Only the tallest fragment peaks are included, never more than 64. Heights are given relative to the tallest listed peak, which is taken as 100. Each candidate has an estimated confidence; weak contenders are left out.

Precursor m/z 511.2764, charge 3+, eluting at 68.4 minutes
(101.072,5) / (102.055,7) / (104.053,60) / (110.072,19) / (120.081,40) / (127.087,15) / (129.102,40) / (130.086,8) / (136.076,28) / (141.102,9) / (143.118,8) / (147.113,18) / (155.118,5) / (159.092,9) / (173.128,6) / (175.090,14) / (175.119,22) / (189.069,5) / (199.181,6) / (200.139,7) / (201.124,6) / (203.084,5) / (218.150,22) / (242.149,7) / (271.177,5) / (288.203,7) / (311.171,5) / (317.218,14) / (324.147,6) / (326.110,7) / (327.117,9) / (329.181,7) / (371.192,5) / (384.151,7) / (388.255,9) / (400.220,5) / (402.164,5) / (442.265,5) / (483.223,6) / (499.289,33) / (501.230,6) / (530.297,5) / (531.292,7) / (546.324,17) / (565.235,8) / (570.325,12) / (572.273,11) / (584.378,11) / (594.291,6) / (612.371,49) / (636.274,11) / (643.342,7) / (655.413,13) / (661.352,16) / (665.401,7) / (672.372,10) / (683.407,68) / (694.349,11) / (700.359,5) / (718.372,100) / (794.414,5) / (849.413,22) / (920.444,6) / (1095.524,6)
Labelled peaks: y1 +K = 147.113; y2 +A = 218.150; y3 +V = 317.218; y4 +A = 388.255; y6 +GT = 546.324; y7 +S[Formyl] = 661.352; y8 +G = 718.372; y9 +M = 849.413; y10 +A = 920.444; b2 +KA = 200.139; b3 +E = 329.181; b4 +I = 442.265; b5 +G = 499.289; b6 +I = 612.371; b7 +A = 683.407; y1-H2O = 129.102; y1-NH3 = 130.086; y2-NH3 = 201.124; y7-H2O = 643.342; y8-H2O = 700.359; b3-H2O = 311.171; b7-H2O = 665.401; a6 = 584.378; a7 = 655.413; int. AM-CO = 175.090; int. MG = 189.069; int. AM = 203.084; int. GIA = 242.149; int. AEIG = 371.192; imm. E = 102.055; imm. M = 104.053
Potential peptides: {"KAEIGIAMGS[Formyl]GTAVAK": "strong"}
PTMs: formylation on S10 | Calculated mass: 1530.8076 Da | Explained intensity: 65% | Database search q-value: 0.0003

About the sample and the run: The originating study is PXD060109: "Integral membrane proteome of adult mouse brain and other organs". Organism(s): Mus musculus. Sample conditions: genotype: wild type; material: skeletal muscle; extract: integral membrane fraction (carbonate-extracted); time: adult. For digestion, trypsin was used.